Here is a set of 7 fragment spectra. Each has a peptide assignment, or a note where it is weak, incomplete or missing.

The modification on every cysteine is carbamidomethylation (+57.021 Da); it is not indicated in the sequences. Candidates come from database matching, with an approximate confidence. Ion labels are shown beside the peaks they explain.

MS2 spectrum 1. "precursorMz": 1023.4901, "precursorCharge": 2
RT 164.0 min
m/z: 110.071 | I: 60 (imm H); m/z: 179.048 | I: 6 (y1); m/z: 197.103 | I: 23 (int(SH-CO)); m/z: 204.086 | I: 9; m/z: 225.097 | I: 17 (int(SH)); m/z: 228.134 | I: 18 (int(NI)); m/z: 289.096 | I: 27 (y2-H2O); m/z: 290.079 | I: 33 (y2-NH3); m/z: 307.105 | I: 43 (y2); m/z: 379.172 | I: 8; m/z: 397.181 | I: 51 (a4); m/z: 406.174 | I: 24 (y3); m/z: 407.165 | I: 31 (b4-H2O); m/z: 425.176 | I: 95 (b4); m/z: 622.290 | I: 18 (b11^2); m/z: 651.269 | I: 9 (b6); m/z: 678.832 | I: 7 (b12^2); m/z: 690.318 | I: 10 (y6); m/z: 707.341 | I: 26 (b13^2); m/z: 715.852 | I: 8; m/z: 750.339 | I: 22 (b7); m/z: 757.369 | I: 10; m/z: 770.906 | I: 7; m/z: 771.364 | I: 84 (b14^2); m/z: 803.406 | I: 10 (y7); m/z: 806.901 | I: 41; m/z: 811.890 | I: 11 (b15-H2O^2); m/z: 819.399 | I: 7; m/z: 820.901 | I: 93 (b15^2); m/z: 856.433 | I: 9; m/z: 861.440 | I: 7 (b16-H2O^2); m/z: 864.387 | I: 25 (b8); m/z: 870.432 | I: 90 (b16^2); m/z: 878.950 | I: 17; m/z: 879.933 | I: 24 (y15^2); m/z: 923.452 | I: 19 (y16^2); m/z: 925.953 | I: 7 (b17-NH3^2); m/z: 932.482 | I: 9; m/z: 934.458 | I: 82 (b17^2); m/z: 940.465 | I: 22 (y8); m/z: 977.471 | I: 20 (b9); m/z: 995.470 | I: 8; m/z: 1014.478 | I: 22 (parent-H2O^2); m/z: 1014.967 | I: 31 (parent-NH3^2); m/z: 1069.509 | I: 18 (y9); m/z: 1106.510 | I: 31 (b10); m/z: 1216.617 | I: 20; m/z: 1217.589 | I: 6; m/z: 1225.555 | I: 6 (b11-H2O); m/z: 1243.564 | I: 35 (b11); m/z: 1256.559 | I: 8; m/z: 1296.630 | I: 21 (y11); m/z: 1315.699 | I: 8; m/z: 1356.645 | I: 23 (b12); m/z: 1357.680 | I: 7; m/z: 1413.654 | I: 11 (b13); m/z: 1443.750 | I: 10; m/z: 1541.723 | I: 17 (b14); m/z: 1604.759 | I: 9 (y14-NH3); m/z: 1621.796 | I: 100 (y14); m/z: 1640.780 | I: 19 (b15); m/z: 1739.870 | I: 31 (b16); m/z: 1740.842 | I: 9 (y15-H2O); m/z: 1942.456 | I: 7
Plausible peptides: {"AESHPEVNIEHLGQVVQC": "confident"}
Intensity explained: 87%
Precursor neutral mass: 2044.966 Da

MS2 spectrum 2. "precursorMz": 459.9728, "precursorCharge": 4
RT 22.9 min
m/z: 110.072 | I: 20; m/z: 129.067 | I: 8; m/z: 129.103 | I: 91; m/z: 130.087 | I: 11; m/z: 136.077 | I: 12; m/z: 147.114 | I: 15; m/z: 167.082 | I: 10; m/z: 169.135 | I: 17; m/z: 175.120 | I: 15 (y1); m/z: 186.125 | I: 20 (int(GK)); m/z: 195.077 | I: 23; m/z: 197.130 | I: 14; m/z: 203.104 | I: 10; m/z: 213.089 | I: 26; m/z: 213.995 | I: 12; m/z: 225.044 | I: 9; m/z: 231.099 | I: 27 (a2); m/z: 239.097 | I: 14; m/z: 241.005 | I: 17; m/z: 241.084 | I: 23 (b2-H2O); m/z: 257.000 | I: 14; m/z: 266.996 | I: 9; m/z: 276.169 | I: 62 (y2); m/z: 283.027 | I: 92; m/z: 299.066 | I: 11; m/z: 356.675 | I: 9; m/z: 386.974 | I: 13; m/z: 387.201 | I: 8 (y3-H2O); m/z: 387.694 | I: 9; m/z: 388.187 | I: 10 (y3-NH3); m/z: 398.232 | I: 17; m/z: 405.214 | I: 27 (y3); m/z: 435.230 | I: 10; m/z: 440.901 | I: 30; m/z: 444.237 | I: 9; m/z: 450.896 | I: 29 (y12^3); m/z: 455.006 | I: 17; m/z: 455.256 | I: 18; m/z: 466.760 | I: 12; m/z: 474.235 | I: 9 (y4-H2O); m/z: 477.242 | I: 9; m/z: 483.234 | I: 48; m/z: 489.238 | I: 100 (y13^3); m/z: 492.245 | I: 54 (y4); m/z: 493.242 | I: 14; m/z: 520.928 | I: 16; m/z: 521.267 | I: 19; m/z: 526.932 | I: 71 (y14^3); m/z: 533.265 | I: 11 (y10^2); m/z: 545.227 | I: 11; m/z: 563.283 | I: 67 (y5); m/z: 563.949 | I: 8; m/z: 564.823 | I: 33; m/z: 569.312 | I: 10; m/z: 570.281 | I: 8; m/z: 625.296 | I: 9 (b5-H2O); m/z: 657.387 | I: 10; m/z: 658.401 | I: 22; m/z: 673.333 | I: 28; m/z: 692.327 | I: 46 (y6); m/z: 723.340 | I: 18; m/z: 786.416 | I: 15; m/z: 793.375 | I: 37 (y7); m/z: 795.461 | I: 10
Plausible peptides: {"EEIDRESGKTEASETR": "confident"}
Intensity explained: 42%
Precursor neutral mass: 1835.862 Da

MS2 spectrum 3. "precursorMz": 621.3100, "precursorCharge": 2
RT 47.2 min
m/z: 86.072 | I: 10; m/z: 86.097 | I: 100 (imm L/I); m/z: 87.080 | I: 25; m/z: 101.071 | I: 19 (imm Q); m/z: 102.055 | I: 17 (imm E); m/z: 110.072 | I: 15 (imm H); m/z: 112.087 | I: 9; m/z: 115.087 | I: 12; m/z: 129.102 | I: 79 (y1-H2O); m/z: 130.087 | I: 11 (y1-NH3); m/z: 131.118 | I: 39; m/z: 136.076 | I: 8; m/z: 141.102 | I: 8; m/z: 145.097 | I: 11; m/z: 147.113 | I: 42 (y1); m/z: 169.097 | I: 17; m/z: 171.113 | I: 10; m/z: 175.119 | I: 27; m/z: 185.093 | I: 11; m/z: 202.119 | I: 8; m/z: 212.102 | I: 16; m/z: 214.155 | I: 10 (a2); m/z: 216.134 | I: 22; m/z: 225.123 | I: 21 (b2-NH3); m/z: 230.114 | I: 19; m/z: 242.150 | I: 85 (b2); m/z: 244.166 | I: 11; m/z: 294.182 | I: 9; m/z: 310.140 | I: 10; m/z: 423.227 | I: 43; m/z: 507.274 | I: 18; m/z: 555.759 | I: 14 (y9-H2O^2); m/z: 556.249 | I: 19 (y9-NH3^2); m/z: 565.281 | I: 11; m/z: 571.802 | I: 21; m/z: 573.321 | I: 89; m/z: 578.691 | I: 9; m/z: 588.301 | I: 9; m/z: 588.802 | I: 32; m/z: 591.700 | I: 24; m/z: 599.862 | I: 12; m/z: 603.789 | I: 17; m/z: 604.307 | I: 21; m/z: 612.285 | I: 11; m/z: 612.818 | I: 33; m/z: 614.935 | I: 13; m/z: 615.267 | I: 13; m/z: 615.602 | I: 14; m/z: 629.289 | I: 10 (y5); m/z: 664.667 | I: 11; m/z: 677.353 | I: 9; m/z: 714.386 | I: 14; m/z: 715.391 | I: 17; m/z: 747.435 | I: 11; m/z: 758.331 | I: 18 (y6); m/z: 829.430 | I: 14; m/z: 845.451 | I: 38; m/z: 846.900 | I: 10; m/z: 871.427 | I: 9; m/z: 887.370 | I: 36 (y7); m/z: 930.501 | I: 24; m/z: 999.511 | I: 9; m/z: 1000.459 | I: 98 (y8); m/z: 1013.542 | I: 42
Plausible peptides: {"LQLEETDHQ(+0.98)K": "probable"}
Intensity explained: 40%
Precursor neutral mass: 1240.605 Da

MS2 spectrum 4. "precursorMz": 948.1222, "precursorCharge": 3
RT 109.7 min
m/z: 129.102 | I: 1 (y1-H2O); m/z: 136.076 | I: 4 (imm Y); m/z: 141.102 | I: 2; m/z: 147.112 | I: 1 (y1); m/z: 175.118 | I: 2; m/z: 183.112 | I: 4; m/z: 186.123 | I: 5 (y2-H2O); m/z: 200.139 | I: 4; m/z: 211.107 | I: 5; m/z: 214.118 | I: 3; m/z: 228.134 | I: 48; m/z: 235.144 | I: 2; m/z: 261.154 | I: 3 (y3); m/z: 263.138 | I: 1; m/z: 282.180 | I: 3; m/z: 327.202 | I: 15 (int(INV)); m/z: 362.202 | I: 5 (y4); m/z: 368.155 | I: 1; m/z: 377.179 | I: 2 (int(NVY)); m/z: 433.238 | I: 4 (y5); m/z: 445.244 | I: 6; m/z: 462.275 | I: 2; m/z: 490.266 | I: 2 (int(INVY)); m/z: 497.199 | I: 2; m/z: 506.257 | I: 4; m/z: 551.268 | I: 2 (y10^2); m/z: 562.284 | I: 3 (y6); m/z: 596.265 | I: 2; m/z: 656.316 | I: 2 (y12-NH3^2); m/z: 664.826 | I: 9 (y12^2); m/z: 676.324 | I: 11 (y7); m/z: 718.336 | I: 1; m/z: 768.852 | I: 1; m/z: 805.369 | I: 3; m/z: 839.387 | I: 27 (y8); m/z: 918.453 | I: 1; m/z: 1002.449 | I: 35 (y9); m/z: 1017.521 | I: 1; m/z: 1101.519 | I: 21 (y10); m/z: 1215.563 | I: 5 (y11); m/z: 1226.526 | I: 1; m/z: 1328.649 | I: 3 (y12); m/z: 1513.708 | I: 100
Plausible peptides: {"(+42.01)-GTYHGDSDLQLERINVYYNEATGGK": "probable"}
Intensity explained: 45%
Precursor neutral mass: 2841.345 Da

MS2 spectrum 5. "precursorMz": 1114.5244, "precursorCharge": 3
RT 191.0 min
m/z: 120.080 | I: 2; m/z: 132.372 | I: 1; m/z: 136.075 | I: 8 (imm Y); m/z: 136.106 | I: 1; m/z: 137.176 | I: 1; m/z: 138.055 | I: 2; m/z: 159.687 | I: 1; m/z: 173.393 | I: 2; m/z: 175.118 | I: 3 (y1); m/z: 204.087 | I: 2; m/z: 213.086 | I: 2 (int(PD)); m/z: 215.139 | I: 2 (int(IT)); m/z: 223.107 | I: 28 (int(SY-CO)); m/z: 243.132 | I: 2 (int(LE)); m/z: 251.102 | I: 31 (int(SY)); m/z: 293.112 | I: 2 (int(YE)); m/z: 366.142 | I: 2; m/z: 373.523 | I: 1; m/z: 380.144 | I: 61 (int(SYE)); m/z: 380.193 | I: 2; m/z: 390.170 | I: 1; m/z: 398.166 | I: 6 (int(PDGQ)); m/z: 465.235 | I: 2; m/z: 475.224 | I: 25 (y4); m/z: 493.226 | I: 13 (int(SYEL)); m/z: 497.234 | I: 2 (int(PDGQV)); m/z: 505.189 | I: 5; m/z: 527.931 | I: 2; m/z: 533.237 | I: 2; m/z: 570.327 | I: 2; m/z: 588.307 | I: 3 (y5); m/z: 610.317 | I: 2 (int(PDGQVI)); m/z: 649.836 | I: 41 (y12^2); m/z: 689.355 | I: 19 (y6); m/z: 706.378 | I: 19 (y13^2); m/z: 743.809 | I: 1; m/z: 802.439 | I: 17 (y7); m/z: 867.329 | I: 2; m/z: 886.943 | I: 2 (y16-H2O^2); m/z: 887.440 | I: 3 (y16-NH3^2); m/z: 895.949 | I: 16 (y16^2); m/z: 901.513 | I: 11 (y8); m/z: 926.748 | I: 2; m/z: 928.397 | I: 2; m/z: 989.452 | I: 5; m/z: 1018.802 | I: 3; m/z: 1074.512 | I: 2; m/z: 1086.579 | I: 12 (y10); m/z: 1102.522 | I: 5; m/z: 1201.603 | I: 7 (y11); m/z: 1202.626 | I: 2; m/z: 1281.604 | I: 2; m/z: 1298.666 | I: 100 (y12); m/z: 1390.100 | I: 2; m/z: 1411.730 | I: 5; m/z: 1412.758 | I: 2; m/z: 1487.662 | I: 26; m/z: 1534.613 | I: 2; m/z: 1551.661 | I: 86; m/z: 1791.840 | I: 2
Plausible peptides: {"EQ(+0.98)EMATAASSSSLEKSYELPDGQVITIGNER": "likely", "EQEMATAASSSSLEKSYELPDGQVITIGNER as its M+1 isotope": "unlikely"}
Precursor neutral mass: 3340.551 Da

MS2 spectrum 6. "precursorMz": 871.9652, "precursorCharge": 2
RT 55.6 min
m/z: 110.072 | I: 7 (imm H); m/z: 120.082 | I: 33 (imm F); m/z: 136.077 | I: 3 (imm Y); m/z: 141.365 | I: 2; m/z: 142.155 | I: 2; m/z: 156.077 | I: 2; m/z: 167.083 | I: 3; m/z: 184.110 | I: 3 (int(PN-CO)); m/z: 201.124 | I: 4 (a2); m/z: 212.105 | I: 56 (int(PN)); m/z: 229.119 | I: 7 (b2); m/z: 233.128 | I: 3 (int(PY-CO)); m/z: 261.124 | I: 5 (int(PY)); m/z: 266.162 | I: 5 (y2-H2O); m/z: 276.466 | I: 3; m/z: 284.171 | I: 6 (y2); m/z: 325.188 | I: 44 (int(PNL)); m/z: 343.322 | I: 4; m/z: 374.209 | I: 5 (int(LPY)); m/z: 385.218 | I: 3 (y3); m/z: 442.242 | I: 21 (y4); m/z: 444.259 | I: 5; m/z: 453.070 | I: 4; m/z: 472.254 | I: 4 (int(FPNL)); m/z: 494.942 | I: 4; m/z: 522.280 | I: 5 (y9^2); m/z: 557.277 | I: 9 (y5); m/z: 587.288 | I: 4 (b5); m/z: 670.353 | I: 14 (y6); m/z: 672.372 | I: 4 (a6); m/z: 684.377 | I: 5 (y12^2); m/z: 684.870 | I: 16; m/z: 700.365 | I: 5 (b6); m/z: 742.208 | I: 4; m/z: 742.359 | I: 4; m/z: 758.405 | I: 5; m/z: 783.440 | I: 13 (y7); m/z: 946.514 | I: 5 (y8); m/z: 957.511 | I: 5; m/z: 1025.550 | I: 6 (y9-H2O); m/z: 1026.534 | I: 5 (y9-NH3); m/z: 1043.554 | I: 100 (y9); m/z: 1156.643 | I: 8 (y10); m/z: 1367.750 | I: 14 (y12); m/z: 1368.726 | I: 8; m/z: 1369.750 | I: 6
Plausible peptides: {"LDFPNLPYLIDGTHK": "confident"}
Intensity explained: 84%
Precursor neutral mass: 1741.916 Da

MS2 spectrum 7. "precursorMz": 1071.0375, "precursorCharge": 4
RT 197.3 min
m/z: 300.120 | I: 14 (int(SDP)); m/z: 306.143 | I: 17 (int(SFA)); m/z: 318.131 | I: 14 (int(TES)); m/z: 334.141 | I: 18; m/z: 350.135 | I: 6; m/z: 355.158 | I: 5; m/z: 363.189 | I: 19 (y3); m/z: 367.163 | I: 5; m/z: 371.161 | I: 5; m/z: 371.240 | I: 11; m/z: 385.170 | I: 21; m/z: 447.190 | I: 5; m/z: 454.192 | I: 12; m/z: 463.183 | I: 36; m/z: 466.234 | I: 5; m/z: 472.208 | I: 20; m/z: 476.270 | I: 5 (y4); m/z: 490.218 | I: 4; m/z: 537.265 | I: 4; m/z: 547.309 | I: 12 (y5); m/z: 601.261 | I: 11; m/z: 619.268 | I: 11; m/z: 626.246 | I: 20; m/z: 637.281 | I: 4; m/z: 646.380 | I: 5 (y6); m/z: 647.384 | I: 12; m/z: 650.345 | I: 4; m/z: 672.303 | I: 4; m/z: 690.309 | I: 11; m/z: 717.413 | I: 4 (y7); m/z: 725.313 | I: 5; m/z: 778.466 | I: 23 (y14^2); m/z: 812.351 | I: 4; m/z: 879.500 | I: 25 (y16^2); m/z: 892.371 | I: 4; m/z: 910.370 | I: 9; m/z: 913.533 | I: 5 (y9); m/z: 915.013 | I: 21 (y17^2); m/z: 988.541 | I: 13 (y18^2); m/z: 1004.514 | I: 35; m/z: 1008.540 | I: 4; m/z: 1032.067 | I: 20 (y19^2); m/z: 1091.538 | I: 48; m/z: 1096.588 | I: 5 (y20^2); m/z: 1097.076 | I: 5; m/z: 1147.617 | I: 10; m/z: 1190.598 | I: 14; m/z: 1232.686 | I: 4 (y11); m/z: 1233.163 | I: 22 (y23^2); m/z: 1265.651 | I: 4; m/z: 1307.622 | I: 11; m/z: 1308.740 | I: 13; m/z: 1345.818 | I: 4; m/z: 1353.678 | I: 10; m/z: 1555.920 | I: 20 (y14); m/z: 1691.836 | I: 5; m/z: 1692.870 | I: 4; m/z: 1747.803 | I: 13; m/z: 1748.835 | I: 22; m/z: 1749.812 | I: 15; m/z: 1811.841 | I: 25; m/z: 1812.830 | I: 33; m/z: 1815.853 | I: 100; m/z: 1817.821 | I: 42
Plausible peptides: {"(+43.01)-HGTHEYHAETIKNVRTATESFASDPILYRPVAVALDTK": "probable"}
Intensity explained: 27%
Precursor neutral mass: 4280.121 Da

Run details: Sample: Homo sapiens. MS/MS fragmentation: HCD.